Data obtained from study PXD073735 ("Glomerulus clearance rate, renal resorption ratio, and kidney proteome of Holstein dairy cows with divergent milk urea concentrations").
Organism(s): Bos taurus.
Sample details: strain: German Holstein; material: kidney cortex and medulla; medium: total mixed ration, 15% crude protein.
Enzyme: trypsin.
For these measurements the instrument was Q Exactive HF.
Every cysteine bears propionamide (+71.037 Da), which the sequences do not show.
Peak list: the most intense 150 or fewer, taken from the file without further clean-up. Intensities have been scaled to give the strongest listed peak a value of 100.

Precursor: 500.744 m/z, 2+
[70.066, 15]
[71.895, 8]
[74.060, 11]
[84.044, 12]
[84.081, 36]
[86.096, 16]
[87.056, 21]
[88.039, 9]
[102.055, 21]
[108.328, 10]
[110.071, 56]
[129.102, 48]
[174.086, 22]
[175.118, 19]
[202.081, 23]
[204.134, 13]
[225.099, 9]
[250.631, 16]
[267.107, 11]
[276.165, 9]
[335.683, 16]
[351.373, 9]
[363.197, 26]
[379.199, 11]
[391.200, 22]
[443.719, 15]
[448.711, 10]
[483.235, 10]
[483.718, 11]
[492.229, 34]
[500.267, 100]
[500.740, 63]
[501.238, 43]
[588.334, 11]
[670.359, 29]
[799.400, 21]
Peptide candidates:
* NSEGLHSTR [secure, 99%]
Modifications: none | Chemical formula: C39H65N15O16 | Explained intensity: 62% | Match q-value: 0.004 | Protein match: Cytosolic phospholipase A2 (PLA2G4A, A4IFJ5) | Protein positions: 177-185
Labelled peaks:
175.118	y1
276.165	y2
363.197	y3
250.631	y4²⁺
670.359	y6
335.683	y6²⁺
799.400	y7
443.719	y8²⁺
202.081	b2
391.200	y7-H2O²⁺
87.056	a1
174.086	a2
492.229	prec-NH3²⁺
500.740	prec²⁺
225.099	internal HS
74.060	immonium T
84.044	immonium E-H2O
86.096	immonium L/I
102.055	immonium E
110.071	immonium H
501.238	prec²⁺ iso1